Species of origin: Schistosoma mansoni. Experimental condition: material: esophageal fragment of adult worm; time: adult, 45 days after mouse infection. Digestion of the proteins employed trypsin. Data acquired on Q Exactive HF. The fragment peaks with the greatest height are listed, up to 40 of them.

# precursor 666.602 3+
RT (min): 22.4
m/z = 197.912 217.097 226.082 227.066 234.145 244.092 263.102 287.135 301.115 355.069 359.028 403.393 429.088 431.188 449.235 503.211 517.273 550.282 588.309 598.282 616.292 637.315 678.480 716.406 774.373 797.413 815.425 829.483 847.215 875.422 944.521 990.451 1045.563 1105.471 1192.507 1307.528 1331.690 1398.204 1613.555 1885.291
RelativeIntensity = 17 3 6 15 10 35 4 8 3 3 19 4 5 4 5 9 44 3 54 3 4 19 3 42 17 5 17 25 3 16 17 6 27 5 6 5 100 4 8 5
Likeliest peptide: DQFDANDSDDTHSTSQSK
Match probability: 99%
Other contenders: none
PTMs: none | Share of listed intensity explained: 26% | Residues whose order the peaks leave open: D1-Q2, F3-N6, S15-Q16, S17-K18
Fragment ions: 234.145 [y2], 449.235 [y4], 550.282 [y5], 637.315 [y6], 774.373 [y7], 875.422 [y8], 990.451 [y9], 1105.471 [y10], 1192.507 [y11], 1307.528 [y12], 244.092 [b2], 226.082 [b2-H2O], 227.066 [b2-NH3], 301.115 [internal-DAN]